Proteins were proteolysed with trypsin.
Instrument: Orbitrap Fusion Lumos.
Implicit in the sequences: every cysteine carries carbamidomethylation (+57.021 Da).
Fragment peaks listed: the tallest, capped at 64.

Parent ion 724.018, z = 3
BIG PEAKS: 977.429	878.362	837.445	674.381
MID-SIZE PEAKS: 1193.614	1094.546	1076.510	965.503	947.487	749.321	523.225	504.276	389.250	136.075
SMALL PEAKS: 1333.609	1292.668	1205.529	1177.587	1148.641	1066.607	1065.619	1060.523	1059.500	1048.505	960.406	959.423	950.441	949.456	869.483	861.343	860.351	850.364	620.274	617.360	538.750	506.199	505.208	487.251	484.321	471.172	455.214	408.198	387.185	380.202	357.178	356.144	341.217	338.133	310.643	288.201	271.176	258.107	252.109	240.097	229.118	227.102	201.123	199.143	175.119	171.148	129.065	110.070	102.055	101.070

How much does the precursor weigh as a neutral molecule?
2169.032 Da [(m/z − 1.00728) × 3].

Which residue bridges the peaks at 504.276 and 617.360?
The distance between the peaks is 113.084, which fits the residue mass of leucine or isoleucine (L/I), 113.084.

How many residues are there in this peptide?
The peptide is 19 residues long.

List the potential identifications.
HNGVDPEEVVEQYGIDTIR [99%]

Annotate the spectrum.
| m/z | ion |
|---|---|
| 175.119 | y_1 |
| 288.201 | y_2 |
| 389.250 | y_3 |
| 504.276 | y_4 |
| 617.360 | y_5 |
| 674.381 | y_6 |
| 837.445 | y_7 |
| 965.503 | y_8 |
| 1094.546 | y_9 |
| 1193.614 | y_10 |
| 252.109 | b_2 |
| 408.198 | b_4 |
| 523.225 | b_5 |
| 620.274 | b_6 |
| 310.643 | b_6^2 |
| 749.321 | b_7 |
| 878.362 | b_8 |
| 977.429 | b_9 |
| 538.750 | b_10^2 |
| 1333.609 | b_12 |
| 271.176 | y_2-NH3 |
| 487.251 | y_4-NH3 |
| 947.487 | y_8-H2O |
| 506.199 | b_5-NH3 |
| 860.351 | b_8-H2O |
| 861.343 | b_8-NH3 |
| 959.423 | b_9-H2O |
| 960.406 | b_9-NH3 |
| 380.202 | a_4 |
| 850.364 | a_8 |
| 171.148 | VV-CO internal |
| 199.143 | VV internal |
| 201.123 | EV-CO internal |
| 227.102 | PE internal |
| 229.118 | EV internal |
| 240.097 | EQ-H2O internal |
| 258.107 | EQ internal |
| 338.133 | PEE-H2O internal |
| 356.144 | PEE internal |
| 357.178 | VEQ internal |
| 387.185 | GIDT internal |
| 455.214 | PEEV internal |
| 471.172 | DPEE internal |
| 101.070 | imm(Q) |
| 102.055 | imm(E) |
| 110.070 | imm(H) |
| 136.075 | imm(Y) |

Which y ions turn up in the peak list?
y1, y2, y3, y4, y5, y6, y7, y8, y9 and y10.

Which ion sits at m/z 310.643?
m/z 310.643 is identified as b_6^2, representing the first 6 residues (HNGVDP), charge 2+.

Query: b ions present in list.
b2, b4, b5, b6, b7, b8, b9, b10 and b12.

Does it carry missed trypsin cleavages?
Missed cleavages: none.